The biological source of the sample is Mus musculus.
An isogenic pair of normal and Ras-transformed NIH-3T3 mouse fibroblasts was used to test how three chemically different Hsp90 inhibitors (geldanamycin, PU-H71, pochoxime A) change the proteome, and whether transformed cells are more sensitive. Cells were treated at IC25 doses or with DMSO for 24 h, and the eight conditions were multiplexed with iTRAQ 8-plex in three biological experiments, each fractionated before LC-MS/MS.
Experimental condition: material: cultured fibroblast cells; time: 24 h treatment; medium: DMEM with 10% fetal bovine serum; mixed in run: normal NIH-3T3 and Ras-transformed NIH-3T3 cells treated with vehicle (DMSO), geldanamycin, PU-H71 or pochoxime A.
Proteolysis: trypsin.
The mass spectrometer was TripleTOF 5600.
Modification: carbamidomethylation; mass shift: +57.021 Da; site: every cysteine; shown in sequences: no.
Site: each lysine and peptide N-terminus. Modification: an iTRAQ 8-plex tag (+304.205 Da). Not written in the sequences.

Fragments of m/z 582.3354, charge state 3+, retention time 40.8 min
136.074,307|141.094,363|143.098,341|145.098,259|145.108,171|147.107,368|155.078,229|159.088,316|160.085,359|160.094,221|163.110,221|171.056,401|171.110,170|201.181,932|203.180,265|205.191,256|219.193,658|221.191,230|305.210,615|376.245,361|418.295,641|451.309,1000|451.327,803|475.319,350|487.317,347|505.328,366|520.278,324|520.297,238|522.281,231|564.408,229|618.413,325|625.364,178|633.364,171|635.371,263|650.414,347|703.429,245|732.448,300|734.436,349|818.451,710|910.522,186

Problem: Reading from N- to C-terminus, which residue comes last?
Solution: K (lysine).

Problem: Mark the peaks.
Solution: y1 (451.327); y2 (564.408); b1 (418.295); b2 (475.319); b4 (703.429); b5 (818.451); y5-17 (910.522); whole tag (305.210)

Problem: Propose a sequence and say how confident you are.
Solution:
1) LGLDDFESLK 99%

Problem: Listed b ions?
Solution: b1, b2, b4 and b5.

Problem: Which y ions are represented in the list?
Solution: y1 and y2.

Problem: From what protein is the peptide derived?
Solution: Serine/threonine-protein kinase 38-like (Stk38l, Q7TSE6), residues 85 to 94.